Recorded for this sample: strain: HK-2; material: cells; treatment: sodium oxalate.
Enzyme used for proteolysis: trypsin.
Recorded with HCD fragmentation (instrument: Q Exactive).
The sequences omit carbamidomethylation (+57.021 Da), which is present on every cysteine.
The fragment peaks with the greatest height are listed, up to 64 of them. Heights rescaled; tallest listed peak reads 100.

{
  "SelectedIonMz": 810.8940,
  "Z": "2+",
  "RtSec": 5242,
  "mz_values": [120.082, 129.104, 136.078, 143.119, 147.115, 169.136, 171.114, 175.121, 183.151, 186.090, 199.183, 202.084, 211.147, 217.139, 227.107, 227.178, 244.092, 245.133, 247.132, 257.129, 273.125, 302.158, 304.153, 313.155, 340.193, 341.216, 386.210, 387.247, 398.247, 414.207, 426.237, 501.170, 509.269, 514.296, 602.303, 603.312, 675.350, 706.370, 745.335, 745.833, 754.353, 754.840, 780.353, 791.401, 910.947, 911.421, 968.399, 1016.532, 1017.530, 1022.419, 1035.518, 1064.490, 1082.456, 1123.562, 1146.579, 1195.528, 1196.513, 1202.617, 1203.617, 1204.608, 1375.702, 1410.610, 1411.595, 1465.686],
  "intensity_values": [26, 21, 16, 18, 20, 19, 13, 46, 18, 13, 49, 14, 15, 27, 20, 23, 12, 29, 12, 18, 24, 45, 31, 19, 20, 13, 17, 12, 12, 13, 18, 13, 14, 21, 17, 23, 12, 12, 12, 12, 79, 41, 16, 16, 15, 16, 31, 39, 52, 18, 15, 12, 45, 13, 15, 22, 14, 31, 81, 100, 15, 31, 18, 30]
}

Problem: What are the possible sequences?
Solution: IPGSALNGMVEMMDR (confident)

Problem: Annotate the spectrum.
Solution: {"y1+": 175.121, "y6+": 780.353, "y8+": 968.399, "y9+": 1082.456, "y10+": 1195.528, "y13+": 1410.610, "y14++": 754.353, "b2+": 211.147, "b5+": 426.237, "y2-NH3+": 273.125, "y14-H2O++": 745.335, "y14-NH3++": 745.833, "a2+": 183.151, "a5+": 398.247, "PGSA internal": 313.155, "SALN internal": 386.210}

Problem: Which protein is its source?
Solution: Isoleucine--tRNA ligase, mitochondrial (IARS2, Q9NSE4), residues 502 to 516.

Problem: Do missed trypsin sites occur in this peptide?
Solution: Missed sites: 0.